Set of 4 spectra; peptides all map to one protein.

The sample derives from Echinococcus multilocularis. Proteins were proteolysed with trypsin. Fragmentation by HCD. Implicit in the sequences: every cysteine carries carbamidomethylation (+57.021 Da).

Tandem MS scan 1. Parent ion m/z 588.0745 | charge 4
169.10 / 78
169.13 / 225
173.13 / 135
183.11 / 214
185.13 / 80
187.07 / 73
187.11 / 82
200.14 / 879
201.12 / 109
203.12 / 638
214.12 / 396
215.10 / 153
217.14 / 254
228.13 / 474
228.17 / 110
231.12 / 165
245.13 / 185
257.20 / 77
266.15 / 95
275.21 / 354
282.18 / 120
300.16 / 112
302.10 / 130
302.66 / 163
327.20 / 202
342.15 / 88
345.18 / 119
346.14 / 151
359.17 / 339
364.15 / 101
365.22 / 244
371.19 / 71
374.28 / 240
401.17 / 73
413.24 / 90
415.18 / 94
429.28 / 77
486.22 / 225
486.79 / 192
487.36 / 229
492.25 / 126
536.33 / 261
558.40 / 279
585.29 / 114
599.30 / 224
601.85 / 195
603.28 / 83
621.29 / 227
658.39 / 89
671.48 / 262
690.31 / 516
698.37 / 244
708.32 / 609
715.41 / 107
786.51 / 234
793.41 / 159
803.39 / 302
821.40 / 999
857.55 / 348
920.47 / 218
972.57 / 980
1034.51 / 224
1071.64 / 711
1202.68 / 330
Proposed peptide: KTDFESLVNLMVDADLALVKK
Certainty: near certain
Fragment assignments: int. SL-CO (173.13); int. SL-H2O (183.11); int. LA (185.13); int. DA (187.07); int. VD-CO (187.11); int. NL-CO (200.14); int. SL (201.12); int. MV-CO (203.12); int. VN (214.12); int. VD (215.10); int. LM-CO (217.14); int. NL (228.13); int. VK (228.17); int. MV (231.12); int. LM (245.13); y2-H2O (257.20); y2 (275.21); int. ADL (300.16); int. DAD (302.10); int. LVN (327.20); b3 (345.18); int. MVD (346.14); int. NLM (359.17); int. TDF (364.15); int. ADLA (371.19); y3 (374.28); int. VDAD (401.17); int. DLAL (413.24); int. DADL (415.18); y8++ (429.28); y9++ (486.79); y4 (487.36); b4 (492.25); y10++ (536.33); y5 (558.40); y11++ (601.85); b5-H2O (603.28); b5 (621.29); y12++ (658.39); y6 (671.48); b6-H2O (690.31); b6 (708.32); y13++ (715.41); y7 (786.51); a7 (793.41); b7-H2O (803.39); b7 (821.40); y8 (857.55); b8 (920.47); y9 (972.57); b9 (1034.51); y10 (1071.64); y11 (1202.68)

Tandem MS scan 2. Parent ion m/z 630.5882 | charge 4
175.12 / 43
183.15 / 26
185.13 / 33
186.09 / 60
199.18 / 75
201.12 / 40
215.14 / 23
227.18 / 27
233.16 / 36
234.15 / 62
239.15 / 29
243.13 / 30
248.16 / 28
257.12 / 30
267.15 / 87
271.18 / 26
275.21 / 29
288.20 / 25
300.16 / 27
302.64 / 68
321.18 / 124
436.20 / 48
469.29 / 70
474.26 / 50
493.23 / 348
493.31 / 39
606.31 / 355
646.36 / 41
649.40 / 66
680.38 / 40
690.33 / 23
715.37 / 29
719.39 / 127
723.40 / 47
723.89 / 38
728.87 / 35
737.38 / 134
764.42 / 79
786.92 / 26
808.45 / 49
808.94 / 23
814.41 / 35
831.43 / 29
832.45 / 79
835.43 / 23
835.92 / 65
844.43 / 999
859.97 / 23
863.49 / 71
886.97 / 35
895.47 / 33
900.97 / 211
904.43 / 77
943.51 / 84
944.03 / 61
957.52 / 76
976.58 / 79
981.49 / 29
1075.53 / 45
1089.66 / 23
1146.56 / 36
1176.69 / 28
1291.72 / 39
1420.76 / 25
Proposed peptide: VRVNPNYFRPTEVDLLIGDSSK
Certainty: near certain
Fragment assignments: int. LL-CO (199.18); int. LL (227.18); y2 (234.15); b2-NH3 (239.15); y3 (321.18); y4 (436.20); b4 (469.29); y9++ (474.26); y5 (493.23); y6 (606.31); b6 (680.38); y7 (719.39); b12-NH3++ (728.87); b12++ (737.38); b13++ (786.92); b14-H2O++ (835.43); b14-NH3++ (835.92); b14++ (844.43); b15++ (900.97); b16++ (957.52)
Apparently also in the isolation window: VAGGALEDSLLVDGVAFKK, 3+, precursor 630.35. Ions: y2 (275.21); y4 (493.31); y6 (649.40); y7 (764.42); y8 (863.49); y9 (976.58); y12 (1291.72); y13 (1420.76)

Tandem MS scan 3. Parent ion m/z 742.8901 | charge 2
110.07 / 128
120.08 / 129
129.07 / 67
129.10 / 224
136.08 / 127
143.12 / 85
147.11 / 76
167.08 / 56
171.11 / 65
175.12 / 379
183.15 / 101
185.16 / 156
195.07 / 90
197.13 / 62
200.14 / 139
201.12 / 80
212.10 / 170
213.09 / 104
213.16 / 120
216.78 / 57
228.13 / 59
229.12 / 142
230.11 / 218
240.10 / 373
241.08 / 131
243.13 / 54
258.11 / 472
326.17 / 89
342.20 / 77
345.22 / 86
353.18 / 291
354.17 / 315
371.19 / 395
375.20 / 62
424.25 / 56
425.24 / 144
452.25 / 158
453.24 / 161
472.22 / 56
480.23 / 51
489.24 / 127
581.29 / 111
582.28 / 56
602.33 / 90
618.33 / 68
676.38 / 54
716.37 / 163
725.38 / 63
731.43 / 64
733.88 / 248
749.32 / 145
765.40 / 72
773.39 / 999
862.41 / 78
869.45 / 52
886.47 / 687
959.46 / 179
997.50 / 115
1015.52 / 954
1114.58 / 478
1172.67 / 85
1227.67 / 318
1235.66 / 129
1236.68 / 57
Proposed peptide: QELVELGNLNAER
Certainty: near certain
Fragment assignments: int. LG-CO (143.12); int. LG (171.11); y1 (175.12); int. LV-CO (185.16); int. NL-CO (200.14); int. VE-CO (201.12); int. LV (213.16); int. NL (228.13); int. VE (229.12); a2 (230.11); b2-H2O (240.10); b2-NH3 (241.08); int. EL (243.13); b2 (258.11); int. ELV (342.20); b3-H2O (353.18); b3-NH3 (354.17); b3 (371.19); y3 (375.20); b4-H2O (452.25); b4-NH3 (453.24); y4-NH3 (472.22); y4 (489.24); b5-H2O (581.29); b5-NH3 (582.28); y5 (602.33); y6 (716.37); prec-H2O++ (733.88); y7 (773.39); y8-NH3 (869.45); y8 (886.47); y9-H2O (997.50); y9 (1015.52); y10 (1114.58); y11 (1227.67)

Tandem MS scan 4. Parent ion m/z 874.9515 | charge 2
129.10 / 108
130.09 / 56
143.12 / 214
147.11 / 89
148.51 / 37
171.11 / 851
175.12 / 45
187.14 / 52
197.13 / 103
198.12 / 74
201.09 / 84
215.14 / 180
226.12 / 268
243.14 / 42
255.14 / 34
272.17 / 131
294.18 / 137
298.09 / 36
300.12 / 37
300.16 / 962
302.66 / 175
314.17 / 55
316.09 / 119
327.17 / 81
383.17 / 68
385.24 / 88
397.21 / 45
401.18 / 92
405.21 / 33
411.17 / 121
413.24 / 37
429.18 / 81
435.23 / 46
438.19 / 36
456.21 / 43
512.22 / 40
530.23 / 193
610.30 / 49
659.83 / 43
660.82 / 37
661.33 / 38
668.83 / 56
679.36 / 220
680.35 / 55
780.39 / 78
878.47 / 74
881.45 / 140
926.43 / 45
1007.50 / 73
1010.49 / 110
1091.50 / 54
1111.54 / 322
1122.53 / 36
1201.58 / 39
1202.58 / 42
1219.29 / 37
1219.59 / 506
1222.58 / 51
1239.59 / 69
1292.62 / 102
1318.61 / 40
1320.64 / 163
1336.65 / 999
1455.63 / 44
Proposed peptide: VAEIPQTETTPFYPR
Certainty: very likely
Fragment assignments: a2 (143.12); b2 (171.11); y1 (175.12); int. PQ-CO (198.12); int. AE (201.09); int. EI-CO (215.14); int. PQ (226.12); int. EI (243.14); y2-NH3 (255.14); y2 (272.17); b3 (300.16); int. AEI (314.17); int. PQT (327.17); a4 (385.24); b4 (413.24); y3 (435.23); int. PQTE (456.21); y11-H2O++ (659.83); y11++ (668.83); y5 (679.36); y7 (881.45); y8 (1010.49); y9 (1111.54); y10-NH3 (1222.58); y10 (1239.59); y11 (1336.65)

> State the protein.
GDP-mannose 4,6-dehydratase (EmuJ_000690100, A0A068YAZ6).

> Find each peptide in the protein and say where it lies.
VAEIPQTETTPFYPR (129-143), QELVELGNLNAER (202-214), VRVNPNYFRPTEVDLLIGDSSK (284-305), KTDFESLVNLMVDADLALVKK (315-335).

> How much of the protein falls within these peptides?
Coverage 21% (71/337 residues).